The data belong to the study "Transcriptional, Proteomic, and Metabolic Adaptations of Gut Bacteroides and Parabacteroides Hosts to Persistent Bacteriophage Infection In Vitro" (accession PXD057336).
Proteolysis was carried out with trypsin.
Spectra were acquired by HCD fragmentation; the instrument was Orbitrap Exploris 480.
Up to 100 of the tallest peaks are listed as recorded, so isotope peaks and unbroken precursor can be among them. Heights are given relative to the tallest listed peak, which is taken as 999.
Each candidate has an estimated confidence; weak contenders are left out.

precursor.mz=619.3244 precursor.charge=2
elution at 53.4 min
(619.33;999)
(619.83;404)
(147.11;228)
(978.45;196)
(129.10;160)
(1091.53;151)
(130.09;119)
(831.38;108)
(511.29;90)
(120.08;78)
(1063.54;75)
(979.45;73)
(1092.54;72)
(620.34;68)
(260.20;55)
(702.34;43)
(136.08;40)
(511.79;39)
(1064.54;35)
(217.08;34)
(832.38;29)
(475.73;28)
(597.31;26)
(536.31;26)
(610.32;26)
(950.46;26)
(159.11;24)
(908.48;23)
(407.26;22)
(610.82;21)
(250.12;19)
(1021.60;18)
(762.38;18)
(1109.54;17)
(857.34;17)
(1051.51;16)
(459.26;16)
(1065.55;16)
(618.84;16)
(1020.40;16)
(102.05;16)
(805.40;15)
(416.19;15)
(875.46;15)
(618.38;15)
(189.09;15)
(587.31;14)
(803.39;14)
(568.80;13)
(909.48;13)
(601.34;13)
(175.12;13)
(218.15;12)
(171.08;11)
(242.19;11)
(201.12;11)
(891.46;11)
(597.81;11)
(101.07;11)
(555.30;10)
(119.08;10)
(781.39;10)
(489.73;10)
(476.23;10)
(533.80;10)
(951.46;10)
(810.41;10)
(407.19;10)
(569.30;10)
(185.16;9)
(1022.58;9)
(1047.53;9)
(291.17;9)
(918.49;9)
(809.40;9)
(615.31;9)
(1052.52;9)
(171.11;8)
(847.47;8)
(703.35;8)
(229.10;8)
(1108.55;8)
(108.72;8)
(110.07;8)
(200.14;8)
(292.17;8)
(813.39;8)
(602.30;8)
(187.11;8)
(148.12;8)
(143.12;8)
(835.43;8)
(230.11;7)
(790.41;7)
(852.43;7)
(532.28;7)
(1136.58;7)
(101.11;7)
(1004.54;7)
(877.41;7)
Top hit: TDLTRDEFLK [99%]
PTMs: none
Mass error: -0.6 ppm
Intensity explained: 48%
Bond coverage: 8 of 9
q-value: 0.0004
Identified fragments: {"147.11": "y1+", "978.45": "b8+", "129.10": "y1-H2O+", "1091.53": "b9+", "130.09": "y1-NH3+", "831.38": "b7+", "511.29": "y8++", "120.08": "immonium F", "1063.54": "a9+", "979.45": "b8+ isotope", "1092.54": "b9+ isotope", "260.20": "y2+", "702.34": "b6+", "511.79": "y8++ isotope", "1064.54": "a9+ isotope", "217.08": "b2+", "832.38": "b7+ isotope", "536.31": "y4+", "610.32": "precursor-H2O++", "950.46": "a8+", "908.48": "y7+", "407.26": "y3+", "610.82": "precursor-H2O++ isotope", "1065.55": "a9+ 2nd isotope", "102.05": "immonium E", "416.19": "b7++", "189.09": "a2+", "587.31": "b5+", "803.39": "a7+", "568.80": "y9++", "909.48": "y7+ isotope", "242.19": "y2-H2O+", "891.46": "y7-NH3+", "489.73": "b8++", "951.46": "a8+ isotope", "407.19": "b7-H2O++", "703.35": "b6+ isotope", "148.12": "y1+ isotope", "790.41": "y6-NH3+", "1136.58": "y9+", "101.11": "immonium K", "1004.54": "y8-NH3+"}